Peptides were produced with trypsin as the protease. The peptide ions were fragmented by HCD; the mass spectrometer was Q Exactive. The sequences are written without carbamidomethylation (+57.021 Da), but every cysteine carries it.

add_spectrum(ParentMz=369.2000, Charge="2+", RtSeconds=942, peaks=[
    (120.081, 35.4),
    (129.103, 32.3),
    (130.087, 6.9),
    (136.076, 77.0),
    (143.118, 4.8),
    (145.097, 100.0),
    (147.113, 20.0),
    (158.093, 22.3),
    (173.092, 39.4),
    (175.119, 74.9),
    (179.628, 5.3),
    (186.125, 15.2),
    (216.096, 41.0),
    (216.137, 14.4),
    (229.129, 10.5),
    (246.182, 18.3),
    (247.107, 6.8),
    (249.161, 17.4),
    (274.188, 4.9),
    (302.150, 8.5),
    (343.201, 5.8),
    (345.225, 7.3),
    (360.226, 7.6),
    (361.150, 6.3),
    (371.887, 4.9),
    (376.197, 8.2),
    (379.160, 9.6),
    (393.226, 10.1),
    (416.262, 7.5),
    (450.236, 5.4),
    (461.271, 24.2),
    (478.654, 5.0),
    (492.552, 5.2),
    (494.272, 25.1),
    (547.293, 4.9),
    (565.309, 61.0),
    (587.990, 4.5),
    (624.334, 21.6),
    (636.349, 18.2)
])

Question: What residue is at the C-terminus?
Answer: Arginine, symbol R.

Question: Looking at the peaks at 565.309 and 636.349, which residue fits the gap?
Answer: The gap is 71.040, which matches alanine (A), residue mass 71.037.

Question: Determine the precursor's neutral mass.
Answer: The neutral mass is 736.385 Da, from (m/z − 1.00728) × 2.

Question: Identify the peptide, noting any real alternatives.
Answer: TAATFAR [almost certain]

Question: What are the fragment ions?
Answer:
imm(F)	120.081
a2	145.097
y1-NH3	158.093
b2	173.092
y1	175.119
a3	216.137
y2-NH3	229.129
y3-NH3	376.197
y3	393.226
y4	494.272
y5-H2O	547.293
y5	565.309
y6	636.349